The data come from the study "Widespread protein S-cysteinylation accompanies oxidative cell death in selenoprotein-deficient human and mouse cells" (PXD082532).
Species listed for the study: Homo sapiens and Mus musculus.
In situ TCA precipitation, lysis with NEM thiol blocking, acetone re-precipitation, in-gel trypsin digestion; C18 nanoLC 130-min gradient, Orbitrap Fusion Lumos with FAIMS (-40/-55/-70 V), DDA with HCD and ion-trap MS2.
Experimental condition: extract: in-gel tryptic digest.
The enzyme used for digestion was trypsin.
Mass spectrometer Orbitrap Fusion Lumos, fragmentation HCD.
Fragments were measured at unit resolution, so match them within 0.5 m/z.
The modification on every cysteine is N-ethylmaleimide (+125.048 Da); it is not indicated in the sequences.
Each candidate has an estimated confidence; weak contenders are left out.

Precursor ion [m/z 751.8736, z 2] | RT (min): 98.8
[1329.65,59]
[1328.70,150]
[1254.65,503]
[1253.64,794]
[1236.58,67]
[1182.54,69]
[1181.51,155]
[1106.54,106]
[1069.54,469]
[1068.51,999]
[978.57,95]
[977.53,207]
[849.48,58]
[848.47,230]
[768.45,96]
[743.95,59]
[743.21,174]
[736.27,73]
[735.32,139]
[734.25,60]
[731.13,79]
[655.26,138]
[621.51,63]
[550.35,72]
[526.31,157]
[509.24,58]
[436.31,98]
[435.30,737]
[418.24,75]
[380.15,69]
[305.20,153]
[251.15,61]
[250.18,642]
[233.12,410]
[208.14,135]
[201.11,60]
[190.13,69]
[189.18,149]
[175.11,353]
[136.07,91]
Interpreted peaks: nothing assigned
Proposed peptide: not identified